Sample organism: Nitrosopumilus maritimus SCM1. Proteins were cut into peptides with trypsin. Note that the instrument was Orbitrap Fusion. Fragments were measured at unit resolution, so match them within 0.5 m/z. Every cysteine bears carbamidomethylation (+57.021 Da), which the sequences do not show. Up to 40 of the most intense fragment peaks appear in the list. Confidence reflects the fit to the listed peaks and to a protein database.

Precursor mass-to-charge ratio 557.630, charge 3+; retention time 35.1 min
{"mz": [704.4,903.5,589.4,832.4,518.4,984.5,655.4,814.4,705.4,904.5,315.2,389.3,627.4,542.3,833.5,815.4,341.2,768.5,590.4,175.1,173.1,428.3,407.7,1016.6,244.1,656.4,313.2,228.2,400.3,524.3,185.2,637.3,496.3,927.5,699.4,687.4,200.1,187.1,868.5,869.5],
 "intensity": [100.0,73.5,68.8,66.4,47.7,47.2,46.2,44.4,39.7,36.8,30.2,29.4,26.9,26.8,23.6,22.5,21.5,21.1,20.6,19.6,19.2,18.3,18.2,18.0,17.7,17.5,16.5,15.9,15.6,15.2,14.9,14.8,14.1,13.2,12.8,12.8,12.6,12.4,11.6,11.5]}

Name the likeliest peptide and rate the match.
AGGEIGGIIAQDAETIR
Probability correct: 99%

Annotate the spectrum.
m/z 175.1: y1+
m/z 315.2: b4+
m/z 389.3: y3+
m/z 400.3: a5+
m/z 428.3: b5+
m/z 518.4: y4+
m/z 524.3: b7-H2O+
m/z 542.3: b7+
m/z 589.4: y5+
m/z 590.4: y5+ isotope
m/z 637.3: b8-H2O+
m/z 655.4: b8+
m/z 656.4: b8+ isotope
m/z 687.4: y6-NH3+
m/z 704.4: y6+
m/z 705.4: y6+ isotope
m/z 768.5: b9+
m/z 832.4: y7+
m/z 833.5: y7+ isotope
m/z 903.5: y8+
m/z 904.5: y8+ isotope
m/z 1016.6: y9+

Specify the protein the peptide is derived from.
3-dehydroquinate synthase (aroB', A9A235), residues 293 to 309.

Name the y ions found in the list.
y1, y3, y4, y5, y6, y7, y8 and y9.

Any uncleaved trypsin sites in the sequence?
Missed cleavages: none.

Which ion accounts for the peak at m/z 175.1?
m/z 175.1 represents y1+, namely the last residue (R), charge 1+.